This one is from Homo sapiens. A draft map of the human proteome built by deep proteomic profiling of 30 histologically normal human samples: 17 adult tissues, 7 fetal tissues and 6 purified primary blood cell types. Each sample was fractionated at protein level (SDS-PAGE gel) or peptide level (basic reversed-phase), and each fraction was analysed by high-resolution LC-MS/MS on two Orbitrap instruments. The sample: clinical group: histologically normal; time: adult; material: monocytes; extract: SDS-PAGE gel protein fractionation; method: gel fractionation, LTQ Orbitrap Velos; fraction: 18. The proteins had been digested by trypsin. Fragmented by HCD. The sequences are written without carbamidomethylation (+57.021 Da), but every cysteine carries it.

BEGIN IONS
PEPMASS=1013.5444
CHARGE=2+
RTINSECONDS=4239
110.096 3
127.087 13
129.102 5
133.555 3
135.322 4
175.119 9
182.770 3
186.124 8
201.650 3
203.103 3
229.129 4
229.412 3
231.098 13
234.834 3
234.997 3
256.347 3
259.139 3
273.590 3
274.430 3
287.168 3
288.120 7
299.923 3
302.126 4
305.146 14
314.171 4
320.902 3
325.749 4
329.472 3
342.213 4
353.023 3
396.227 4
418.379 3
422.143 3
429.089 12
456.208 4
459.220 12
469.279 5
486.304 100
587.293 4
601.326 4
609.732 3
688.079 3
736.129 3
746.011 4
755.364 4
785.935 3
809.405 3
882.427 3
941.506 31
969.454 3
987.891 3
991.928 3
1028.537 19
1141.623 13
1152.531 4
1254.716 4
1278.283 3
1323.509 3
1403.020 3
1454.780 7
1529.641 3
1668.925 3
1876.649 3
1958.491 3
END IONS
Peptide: TEGK(+43.01)IAELLSPGSVDPLTR
Conf.: 55%
Competing matches: (+43.01)-TEGKIAELLSPGSVDPLTR (40%)
Too few site-determining ions to place the modification firmly.
Protein: Serpin B6 (SERPINB6, P35237) | Location: 142-160
Ion assignments, taking the likeliest candidate: {"486.304": "y4", "941.506": "y9", "1028.537": "y10", "1141.623": "y11", "231.098": "b2", "459.220": "b4", "175.119": "y1", "288.120": "b3", "1454.780": "y14", "469.279": "y4-NH3", "229.129": "internal-GK(+43.01)", "342.213": "internal-GK(+43.01)I", "1254.716": "y12", "314.171": "internal-IAE", "755.364": "b7-NH3", "456.208": "internal-PGSVD", "601.326": "y5", "203.103": "a2", "259.139": "y2-NH3"}